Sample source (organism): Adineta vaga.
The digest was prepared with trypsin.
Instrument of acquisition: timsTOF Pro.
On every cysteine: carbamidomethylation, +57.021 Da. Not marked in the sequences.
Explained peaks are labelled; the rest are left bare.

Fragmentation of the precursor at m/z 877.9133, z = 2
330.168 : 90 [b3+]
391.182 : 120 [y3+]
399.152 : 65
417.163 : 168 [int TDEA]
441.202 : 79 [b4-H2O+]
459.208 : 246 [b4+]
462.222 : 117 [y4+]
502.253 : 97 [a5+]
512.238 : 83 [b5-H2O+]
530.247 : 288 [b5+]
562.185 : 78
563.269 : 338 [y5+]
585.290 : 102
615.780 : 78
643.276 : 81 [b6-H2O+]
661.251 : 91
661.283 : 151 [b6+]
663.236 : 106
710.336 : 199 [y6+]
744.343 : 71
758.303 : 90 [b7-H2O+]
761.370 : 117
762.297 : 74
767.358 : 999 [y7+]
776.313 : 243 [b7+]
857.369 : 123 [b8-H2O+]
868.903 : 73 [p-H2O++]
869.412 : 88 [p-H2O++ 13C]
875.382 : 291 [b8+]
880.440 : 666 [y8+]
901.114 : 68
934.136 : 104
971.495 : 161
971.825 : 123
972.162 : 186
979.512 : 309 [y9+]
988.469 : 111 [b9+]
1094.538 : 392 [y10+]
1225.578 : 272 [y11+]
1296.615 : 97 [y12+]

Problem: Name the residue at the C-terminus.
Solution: K (lysine).

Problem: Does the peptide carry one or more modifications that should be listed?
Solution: No modifications to list.

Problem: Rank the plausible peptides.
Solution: LTDEAMDVLGFTADEK
Match probability: 99%
Close rivals: none found

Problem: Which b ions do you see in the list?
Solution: b3, b4, b5, b6, b7, b8 and b9.